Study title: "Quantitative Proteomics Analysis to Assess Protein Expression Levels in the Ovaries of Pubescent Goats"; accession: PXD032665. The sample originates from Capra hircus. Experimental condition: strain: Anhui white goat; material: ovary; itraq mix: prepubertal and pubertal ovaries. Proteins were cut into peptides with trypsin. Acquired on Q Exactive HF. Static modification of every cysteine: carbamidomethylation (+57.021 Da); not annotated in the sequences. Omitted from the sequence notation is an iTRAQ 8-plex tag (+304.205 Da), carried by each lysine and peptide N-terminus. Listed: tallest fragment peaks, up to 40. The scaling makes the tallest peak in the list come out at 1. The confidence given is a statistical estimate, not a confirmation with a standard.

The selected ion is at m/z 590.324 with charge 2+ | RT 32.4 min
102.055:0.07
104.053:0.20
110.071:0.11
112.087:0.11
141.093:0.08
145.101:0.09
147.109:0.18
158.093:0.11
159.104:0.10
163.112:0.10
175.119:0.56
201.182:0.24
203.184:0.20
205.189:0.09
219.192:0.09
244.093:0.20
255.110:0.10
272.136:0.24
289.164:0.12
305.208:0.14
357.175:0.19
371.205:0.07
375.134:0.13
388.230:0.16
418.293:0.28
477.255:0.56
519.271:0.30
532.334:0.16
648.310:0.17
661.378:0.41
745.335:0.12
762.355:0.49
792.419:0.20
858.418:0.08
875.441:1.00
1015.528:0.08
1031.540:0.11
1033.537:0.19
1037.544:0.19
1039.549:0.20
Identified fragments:
* 175.119 = y1 +R
* 289.164 = y2 +N
* 388.230 = y3 +V
* 519.271 = y4 +M
* 648.310 = y5 +E
* 762.355 = y6 +N
* 418.293 = b1 +I
* 532.334 = b2 +N
* 661.378 = b3 +E
* 792.419 = b4 +M
* 158.093 = y1-17
* 272.136 = y2-17
* 371.205 = y3-17
* 745.335 = y6-17
* 244.093 = int NE
* 375.134 = int NEM
* 102.055 = immonium E
* 104.053 = immonium M
* 112.087 = immonium R-17
Putative IDs: {"INEMVNR": 0.99}
Mods: only the fixed ones; Molecular formula: C42[13C]7H86N15[15N]O15S; Explained intensity: 50%; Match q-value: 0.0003; Taxon: Capra hircus; Observed mass: 1178.633 Da; Order not shown by the fragments: none